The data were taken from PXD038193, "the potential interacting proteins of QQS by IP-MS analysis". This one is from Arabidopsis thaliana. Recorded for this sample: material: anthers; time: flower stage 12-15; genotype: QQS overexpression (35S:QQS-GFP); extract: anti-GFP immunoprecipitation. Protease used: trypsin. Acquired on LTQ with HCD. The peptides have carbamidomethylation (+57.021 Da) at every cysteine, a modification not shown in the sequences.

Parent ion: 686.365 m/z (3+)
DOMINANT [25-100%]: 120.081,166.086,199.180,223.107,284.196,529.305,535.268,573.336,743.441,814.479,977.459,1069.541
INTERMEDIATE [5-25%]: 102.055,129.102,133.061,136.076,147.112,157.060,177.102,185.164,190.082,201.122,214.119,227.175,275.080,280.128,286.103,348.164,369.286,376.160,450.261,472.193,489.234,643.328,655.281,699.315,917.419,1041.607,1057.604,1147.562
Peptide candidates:
- NCVQGSTAVVNLAGLPISTR | strong, 90%
Monoisotopic mass: 2056.0735 Da
Observed mass: 2056.073 Da
Residues the ladder does not order: N1-C2, V3-V9, N11-L12, G14-L15, P16-R20
Peak identities: 275.08 (b2), 573.34 (y5), 743.44 (y7), 814.48 (y8), 917.42 (b9), 1041.61 (y10)